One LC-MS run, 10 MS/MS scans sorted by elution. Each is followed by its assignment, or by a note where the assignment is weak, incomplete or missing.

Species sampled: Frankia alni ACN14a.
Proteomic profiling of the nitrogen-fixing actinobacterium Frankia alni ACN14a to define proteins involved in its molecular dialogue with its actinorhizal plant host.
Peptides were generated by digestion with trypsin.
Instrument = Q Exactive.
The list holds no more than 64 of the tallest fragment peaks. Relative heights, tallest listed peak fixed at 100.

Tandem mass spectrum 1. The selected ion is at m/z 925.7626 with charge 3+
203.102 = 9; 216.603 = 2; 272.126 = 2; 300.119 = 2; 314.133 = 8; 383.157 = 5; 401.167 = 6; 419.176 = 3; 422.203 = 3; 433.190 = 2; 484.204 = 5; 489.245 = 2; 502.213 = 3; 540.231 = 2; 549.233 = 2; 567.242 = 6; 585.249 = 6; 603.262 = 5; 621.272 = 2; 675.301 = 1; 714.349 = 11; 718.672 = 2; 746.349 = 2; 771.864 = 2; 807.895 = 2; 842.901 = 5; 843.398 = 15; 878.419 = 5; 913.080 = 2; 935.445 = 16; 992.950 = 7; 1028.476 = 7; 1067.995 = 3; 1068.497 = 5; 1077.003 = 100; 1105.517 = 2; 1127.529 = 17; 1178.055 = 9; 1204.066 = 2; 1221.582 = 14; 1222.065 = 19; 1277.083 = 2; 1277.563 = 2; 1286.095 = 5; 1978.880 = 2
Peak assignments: 489.245 is y5, 675.301 is y7, 746.349 is y8, 843.398 is y9, 422.203 is y9(2+), 1028.476 is y12, 714.349 is y16(2+), 771.864 is y17(2+), 842.901 is y19(2+), 878.419 is y20(2+), 935.445 is y21(2+), 992.950 is y22(2+), 1077.003 is y24(2+), 1127.529 is y25(2+), 1178.055 is y26(2+), 1221.582 is y27(2+), 1286.095 is y28(2+), 203.102 is b2, 419.176 is b4, 621.272 is b6, 1067.995 is y24-H2O(2+), 1068.497 is y24-NH3(2+), 1277.083 is y28-H2O(2+), 1277.563 is y28-NH3(2+), 314.133 is b3-H2O, 401.167 is b4-H2O, 502.213 is b5-H2O, 603.262 is b6-H2O
Candidate sequences:
1. TTESTTPADNAAADRTAAGGAPAGEAGADR via the M+2 peak	99%
Elemental formula: C109H177N37O48
Calculated mass: 2772.2547 Da
Explained intensity: 81%
Backbone bonds with an ion: 16 of 29
Taxon: Frankia alni

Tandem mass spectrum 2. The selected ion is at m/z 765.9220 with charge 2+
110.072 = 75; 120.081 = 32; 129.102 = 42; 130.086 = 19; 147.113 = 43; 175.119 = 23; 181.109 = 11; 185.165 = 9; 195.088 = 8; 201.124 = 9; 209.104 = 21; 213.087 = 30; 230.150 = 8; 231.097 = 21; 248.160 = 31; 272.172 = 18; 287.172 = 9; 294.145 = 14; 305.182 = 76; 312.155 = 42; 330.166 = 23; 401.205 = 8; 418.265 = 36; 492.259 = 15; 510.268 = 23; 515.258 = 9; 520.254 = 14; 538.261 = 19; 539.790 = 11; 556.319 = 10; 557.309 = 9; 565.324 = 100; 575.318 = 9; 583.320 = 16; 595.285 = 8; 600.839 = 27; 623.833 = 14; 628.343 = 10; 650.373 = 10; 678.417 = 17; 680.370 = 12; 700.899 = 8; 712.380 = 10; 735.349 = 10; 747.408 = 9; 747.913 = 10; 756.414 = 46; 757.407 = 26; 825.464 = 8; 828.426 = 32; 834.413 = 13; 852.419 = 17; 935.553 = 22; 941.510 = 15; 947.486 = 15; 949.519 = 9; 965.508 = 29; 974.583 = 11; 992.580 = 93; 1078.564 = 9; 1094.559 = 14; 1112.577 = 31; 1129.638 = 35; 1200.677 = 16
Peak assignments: 147.113 is y1, 248.160 is y2, 305.182 is y3, 418.265 is y4, 678.417 is y6, 935.553 is y9, 992.580 is y10, 1129.638 is y11, 1200.677 is y12, 600.839 is y12(2+), 650.373 is y13(2+), 700.899 is y14(2+), 231.097 is b2, 330.166 is b3, 401.205 is b4, 538.261 is b5, 595.285 is b6, 852.419 is b9, 965.508 is b10, 1112.577 is b11, 129.102 is y1-H2O, 130.086 is y1-NH3, 230.150 is y2-H2O, 287.172 is y3-H2O, 556.319 is y11-H2O(2+), 213.087 is b2-H2O, 312.155 is b3-H2O, 520.254 is b5-H2O, 735.349 is b8-H2O, 834.413 is b9-H2O, 947.486 is b10-H2O, 1094.559 is b11-H2O, 510.268 is a5, 756.414 is parent-H2O(2+), 181.109 is int. AH-CO, 195.088 is int. HG, 201.124 is int. TV, 209.104 is int. AH, 110.072 is imm. H, 120.081 is imm. F
Candidate sequences:
1. ETVAHGGTVLFIGTK via the M+1 peak	99%
Elemental formula: C69H112N18O21
Calculated mass: 1528.8249 Da
Explained intensity: 71%
Backbone bonds with an ion: 12 of 14
Taxon: Frankia alni

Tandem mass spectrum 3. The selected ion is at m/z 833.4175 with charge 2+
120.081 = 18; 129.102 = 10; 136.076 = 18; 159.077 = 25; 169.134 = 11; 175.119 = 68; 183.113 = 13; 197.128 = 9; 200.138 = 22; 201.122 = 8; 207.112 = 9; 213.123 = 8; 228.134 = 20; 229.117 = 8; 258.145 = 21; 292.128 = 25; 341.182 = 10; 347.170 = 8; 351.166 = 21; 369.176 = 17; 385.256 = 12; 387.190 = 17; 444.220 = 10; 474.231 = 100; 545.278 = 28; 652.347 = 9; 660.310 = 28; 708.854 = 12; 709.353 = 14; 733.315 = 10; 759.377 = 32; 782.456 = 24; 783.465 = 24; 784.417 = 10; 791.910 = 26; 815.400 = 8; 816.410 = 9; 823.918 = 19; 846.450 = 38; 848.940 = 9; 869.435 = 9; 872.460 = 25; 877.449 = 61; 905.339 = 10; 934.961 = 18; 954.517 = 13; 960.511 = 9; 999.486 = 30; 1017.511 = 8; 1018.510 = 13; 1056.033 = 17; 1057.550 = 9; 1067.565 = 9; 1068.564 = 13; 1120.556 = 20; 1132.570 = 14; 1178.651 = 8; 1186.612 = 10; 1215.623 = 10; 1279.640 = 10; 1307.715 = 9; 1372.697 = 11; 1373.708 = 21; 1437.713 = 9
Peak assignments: 175.119 is y1, 846.450 is y8, 1017.511 is y10, 228.134 is b2, 782.456 is y8-CH4SO, 1067.565 is y11-CH4SO, 1372.697 is y14-CH4SO, 759.377 is y15-H2O(2+), 369.176 is b4-NH3, 200.138 is a2, 258.145 is int. VGT, 120.081 is imm. F, 783.465 is y8-CH4SO 13C, 1018.510 is y10 13C, 1068.564 is y11-CH4SO 13C, 1373.708 is y14-CH4SO 13C
Candidate sequences:
1. QVGTFNGNPLTM[+15.9949]AAAR via the M+2 peak	60%

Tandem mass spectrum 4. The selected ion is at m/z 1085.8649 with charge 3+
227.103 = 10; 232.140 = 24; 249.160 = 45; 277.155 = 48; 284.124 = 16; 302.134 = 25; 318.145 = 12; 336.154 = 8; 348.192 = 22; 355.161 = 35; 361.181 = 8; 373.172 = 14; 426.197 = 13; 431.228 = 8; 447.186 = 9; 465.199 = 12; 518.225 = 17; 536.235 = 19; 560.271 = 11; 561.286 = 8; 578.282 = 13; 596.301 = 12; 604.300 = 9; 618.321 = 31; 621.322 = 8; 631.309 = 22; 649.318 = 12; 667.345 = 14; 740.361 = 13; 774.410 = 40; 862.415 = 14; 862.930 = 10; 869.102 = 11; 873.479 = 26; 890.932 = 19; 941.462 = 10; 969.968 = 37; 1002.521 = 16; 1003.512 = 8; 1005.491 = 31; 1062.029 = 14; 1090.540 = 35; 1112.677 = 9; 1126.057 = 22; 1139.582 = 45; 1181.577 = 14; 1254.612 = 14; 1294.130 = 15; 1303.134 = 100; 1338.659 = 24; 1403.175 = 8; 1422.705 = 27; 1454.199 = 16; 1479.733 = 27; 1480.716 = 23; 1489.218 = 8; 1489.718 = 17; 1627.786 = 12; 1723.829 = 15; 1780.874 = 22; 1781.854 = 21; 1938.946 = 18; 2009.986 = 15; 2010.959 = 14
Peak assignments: 232.140 is y2, 361.181 is y3, 618.321 is y6, 774.410 is y8, 873.479 is y9, 1002.521 is y10, 1139.582 is y11, 1254.612 is y12, 1422.705 is y14, 740.361 is y15(2+), 1723.829 is y17, 1780.874 is y18, 890.932 is y18(2+), 941.462 is y19(2+), 1938.946 is y20, 969.968 is y20(2+), 1005.491 is y21(2+), 1062.029 is y22(2+), 1090.540 is y23(2+), 1126.057 is y24(2+), 1303.134 is y27(2+), 1338.659 is y28(2+), 1403.175 is y29(2+), 1489.218 is y31(2+), 277.155 is b2, 348.192 is b3, 578.282 is b5, 649.318 is b6, 1627.786 is b17, 561.286 is y11-H2O(2+), 1181.577 is y25-NH3(2+), 1294.130 is y27-H2O(2+), 1480.716 is y31-NH3(2+), 431.228 is b4-H2O, 560.271 is b5-H2O, 631.309 is b6-H2O, 249.160 is a2, 621.322 is a6, 227.103 is int. PE, 284.124 is int. PAD, 302.134 is int. ATE, 318.145 is int. YAT-H2O, 336.154 is int. YAT, 355.161 is int. PEQ, 373.172 is int. ATEA, 426.197 is int. APEQ, 465.199 is int. YATE, 596.301 is int. PEQAGL, 1489.718 is y31(2+) 13C
Candidate sequences:
1. IYATEAPEQAGLAGTGPFGPADHEVGVGSLEGR via the M+2 peak	99%
Elemental formula: C142H217N39O49
Calculated mass: 3252.5687 Da
Explained intensity: 83%
Backbone bonds with an ion: 24 of 32
Taxon: Frankia alni

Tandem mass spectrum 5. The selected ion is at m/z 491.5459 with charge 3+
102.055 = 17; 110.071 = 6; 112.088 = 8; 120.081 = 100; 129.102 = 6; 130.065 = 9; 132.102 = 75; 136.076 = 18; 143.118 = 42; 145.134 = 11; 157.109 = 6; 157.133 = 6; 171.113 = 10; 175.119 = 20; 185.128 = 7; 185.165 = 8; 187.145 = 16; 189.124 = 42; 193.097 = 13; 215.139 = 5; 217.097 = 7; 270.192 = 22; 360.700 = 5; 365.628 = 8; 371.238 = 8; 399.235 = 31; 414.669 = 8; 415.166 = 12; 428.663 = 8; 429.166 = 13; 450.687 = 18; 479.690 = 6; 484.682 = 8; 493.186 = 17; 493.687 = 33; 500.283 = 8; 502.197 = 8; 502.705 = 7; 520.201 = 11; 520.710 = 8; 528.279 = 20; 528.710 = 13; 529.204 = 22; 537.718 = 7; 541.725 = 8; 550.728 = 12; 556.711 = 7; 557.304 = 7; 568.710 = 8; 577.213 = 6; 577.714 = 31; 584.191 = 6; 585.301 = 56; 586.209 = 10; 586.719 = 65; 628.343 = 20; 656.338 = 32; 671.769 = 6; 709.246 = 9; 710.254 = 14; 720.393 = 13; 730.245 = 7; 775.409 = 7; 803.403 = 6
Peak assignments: 132.102 is y1, 189.124 is y2, 270.192 is b2, 399.235 is b3, 528.279 is b4, 585.301 is b5, 656.338 is b6, 803.403 is b7, 493.186 is b8(2+), 171.113 is y2-H2O, 577.213 is b10-H2O(2+), 371.238 is a3, 500.283 is a4, 557.304 is a5, 628.343 is a6, 775.409 is a7, 102.055 is imm. E, 112.088 is imm. R-NH3, 120.081 is imm. F
Candidate sequences:
1. RLEEGAFEADLGL with an iron(III) ion in place of three protons (+52.911 Da); the site is not settled	90%
Taxon: Frankia alni

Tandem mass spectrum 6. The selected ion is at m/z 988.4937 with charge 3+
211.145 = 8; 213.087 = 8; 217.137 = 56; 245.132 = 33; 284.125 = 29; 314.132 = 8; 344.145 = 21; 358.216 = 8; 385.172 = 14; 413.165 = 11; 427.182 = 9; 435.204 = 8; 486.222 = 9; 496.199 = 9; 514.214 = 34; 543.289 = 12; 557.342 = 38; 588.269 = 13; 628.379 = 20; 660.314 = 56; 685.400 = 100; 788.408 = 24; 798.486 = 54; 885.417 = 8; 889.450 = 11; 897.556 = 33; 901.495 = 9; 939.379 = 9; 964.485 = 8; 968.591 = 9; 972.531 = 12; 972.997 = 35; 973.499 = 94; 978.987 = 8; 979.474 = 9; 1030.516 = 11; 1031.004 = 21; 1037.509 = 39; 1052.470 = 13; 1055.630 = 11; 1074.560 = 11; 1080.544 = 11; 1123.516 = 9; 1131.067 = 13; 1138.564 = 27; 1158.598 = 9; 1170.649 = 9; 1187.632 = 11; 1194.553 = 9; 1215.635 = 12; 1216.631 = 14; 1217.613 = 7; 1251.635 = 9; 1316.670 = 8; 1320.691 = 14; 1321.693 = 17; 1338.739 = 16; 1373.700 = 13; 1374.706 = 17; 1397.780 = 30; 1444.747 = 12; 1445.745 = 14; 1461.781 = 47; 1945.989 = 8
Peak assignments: 557.342 is y5, 628.379 is y6, 685.400 is y7, 798.486 is y8, 897.556 is y9, 968.591 is y10, 1055.630 is y11, 1170.649 is y12, 1338.739 is y14, 1052.470 is b9, 1123.516 is b10, 1194.553 is b11, 284.125 is int. DPA
Candidate sequences:
1. AVDC[+57.0215]YTTQIAALSDDPADSAVLGAPTLAR via the M+1 peak	90%
Elemental formula: C126H204N34O46S
Calculated mass: 2961.4390 Da
Explained intensity: 28%
Backbone bonds with an ion: 12 of 28
Taxon: Frankia alni

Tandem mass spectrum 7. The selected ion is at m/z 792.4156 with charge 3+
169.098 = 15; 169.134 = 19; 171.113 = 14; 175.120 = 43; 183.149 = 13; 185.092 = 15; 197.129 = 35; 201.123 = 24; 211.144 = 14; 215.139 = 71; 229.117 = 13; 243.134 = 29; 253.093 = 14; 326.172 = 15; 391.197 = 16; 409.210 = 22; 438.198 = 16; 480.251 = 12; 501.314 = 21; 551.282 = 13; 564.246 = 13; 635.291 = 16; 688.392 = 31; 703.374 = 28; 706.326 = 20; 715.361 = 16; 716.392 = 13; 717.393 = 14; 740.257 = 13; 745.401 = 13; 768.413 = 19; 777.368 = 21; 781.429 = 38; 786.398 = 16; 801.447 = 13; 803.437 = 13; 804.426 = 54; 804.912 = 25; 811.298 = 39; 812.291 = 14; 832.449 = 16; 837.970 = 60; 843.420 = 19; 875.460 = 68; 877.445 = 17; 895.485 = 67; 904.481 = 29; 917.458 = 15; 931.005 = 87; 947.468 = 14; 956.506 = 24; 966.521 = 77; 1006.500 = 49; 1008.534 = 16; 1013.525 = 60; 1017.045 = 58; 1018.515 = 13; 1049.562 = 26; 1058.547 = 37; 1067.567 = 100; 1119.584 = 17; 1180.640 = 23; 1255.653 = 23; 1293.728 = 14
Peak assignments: 175.120 is y1, 501.314 is y4, 703.374 is y6, 804.426 is y7, 875.460 is y8, 1006.500 is y9, 1119.584 is y10, 715.361 is b6, 786.398 is b7, 843.420 is b8, 956.506 is b9, 1013.525 is b10, 1255.653 is b12, 391.197 is int. YVAG
Candidate sequences:
1. MLHAYVAGLGIEIMATSDNVLR via the M+1 peak	99%
Elemental formula: C104H172N28O31S2
Calculated mass: 2373.2185 Da
Explained intensity: 25%
Backbone bonds with an ion: 12 of 21
Taxon: Frankia alni

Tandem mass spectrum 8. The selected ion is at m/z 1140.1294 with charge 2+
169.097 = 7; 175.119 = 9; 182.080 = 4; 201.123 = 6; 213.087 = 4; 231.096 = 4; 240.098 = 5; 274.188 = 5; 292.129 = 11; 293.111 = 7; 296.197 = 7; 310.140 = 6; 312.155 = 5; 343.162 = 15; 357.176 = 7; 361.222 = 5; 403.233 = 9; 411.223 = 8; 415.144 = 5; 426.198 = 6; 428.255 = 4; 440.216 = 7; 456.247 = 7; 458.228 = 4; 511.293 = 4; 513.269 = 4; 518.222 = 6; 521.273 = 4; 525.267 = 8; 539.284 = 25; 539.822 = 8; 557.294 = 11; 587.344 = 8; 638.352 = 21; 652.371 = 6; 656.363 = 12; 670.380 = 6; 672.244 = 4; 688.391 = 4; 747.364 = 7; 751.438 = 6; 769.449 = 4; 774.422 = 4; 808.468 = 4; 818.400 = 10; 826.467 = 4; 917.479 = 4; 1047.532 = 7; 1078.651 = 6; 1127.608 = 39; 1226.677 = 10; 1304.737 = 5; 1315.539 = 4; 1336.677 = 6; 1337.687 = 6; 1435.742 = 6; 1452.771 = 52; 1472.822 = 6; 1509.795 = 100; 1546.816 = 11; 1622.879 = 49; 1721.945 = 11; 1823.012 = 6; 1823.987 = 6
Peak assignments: 175.119 is y1, 274.188 is y2, 403.233 is y3, 747.364 is y7, 818.400 is y8, 917.479 is y9, 1127.608 is y11, 1226.677 is y12, 1452.771 is y14, 1509.795 is y15, 1622.879 is y16, 1721.945 is y17, 343.162 is b4, 456.247 is b5, 557.294 is b6, 656.363 is b7, 769.449 is b8, 826.467 is b9, 1435.742 is y14-NH3, 539.284 is b6-H2O, 638.352 is b7-H2O, 751.438 is b8-H2O, 201.123 is int. TV, 357.176 is int. GADL
Candidate sequences:
1. VGADLTVIGPEVPLVAGATDEVR via the M+1 peak	90%
Elemental formula: C100H168N26O34
Calculated mass: 2277.2216 Da
Explained intensity: 65%
Backbone bonds with an ion: 14 of 22
Taxon: Frankia alni

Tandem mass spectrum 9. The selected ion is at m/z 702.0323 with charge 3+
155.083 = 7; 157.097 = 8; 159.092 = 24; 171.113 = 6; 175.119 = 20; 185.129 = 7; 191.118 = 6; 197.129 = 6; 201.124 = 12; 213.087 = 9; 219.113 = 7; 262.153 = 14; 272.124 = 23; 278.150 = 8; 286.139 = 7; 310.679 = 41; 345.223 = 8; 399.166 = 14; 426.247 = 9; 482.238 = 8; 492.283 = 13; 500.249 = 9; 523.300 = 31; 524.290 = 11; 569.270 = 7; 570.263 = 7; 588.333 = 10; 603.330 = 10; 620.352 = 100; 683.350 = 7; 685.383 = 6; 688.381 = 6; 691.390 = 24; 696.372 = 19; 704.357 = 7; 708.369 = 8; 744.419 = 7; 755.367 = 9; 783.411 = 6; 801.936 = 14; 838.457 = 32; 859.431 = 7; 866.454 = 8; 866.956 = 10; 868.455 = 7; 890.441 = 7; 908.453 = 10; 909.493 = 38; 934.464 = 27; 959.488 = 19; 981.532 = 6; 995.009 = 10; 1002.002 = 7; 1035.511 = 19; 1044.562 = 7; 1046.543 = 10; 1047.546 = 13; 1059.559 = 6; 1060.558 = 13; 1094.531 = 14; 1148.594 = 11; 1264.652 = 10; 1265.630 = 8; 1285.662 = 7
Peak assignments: 175.119 is y1, 426.247 is y4, 523.300 is y5, 262.153 is y5(2+), 620.352 is y6, 310.679 is y6(2+), 691.390 is y7, 838.457 is y8, 909.493 is y9, 500.249 is b5, 696.372 is b7, 908.453 is b9, 1094.531 is b10, 603.330 is y6-NH3, 482.238 is b5-H2O, 890.441 is b9-H2O, 155.083 is int. GP, 171.113 is int. VA, 191.118 is int. AF-CO, 197.129 is int. PV, 213.087 is int. PD, 219.113 is int. AF, 399.166 is int. PDW, 492.283 is int. PPTPV, 569.270 is int. PDWVA, 159.092 is imm. W
Candidate sequences:
1. FGPPTPVPDWVAFAPPGPPR via the M+2 peak	99%
Elemental formula: C103H144N24O24
Calculated mass: 2101.0785 Da
Explained intensity: 56%
Backbone bonds with an ion: 11 of 19
Taxon: Frankia alni

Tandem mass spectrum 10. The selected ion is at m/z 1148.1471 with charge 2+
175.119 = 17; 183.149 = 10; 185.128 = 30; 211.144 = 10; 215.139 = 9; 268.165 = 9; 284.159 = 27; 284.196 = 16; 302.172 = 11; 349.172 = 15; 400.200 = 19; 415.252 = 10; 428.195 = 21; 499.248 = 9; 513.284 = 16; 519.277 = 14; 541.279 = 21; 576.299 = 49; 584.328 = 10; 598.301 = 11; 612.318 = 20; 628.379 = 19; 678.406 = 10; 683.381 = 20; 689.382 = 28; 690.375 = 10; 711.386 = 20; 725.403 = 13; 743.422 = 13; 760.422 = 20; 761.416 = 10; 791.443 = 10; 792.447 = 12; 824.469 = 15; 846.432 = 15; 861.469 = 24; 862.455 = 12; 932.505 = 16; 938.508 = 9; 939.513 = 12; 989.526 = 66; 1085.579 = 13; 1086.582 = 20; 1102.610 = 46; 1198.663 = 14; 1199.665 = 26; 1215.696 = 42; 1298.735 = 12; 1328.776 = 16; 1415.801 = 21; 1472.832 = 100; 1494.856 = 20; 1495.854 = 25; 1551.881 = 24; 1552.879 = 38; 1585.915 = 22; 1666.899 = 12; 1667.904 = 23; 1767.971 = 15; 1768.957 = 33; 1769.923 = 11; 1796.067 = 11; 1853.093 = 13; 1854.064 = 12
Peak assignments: 175.119 is y1, 628.379 is y6, 791.443 is y7, 938.508 is y8, 1085.579 is y9, 1198.663 is y10, 302.172 is b3, 415.252 is b4, 1666.899 is b15, 284.159 is b3-H2O, 792.447 is y7 13C, 939.513 is y8 13C, 1086.582 is y9 13C, 1199.665 is y10 13C, 1667.904 is b15 13C
Candidate sequences:
1. LSTLLTDGPVVLFFYPAALTR via the M+1 peak	90%
Elemental formula: C110H172N24O29
Calculated mass: 2293.2722 Da
Explained intensity: 18%
Backbone bonds with an ion: 8 of 20
Taxon: Frankia alni